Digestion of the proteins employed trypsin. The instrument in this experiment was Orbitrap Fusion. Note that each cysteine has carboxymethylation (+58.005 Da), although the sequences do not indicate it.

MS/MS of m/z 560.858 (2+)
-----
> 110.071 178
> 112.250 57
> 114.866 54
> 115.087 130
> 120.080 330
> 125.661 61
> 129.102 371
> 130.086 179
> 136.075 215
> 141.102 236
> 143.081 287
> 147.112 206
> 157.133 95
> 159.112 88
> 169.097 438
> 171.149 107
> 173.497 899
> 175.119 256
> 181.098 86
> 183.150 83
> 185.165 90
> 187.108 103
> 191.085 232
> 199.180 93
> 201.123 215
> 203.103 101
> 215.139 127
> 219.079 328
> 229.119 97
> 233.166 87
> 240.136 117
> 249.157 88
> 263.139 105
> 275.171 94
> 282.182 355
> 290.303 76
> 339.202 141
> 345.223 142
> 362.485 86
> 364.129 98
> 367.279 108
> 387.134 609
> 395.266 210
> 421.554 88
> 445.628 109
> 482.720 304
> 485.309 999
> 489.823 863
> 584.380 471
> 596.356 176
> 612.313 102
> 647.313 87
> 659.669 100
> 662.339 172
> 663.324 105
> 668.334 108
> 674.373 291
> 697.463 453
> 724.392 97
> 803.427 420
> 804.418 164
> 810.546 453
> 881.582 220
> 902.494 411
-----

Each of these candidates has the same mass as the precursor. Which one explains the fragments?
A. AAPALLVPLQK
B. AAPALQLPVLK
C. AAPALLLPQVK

Final answer: A, AAPALLVPLQK.

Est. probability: 99%
Annotation: a2 115.09 | y1-H2O 129.10 | y1-NH3 130.09 | b2 143.08 | y1 147.11 | b3 240.14 | y2 275.17 | internal PAL 282.18 | internal PLQ 339.20 | internal PALL 395.27 | y4 485.31 | y9^2 489.82 | y5 584.38 | y6 697.46 | y7 810.55 | y8 881.58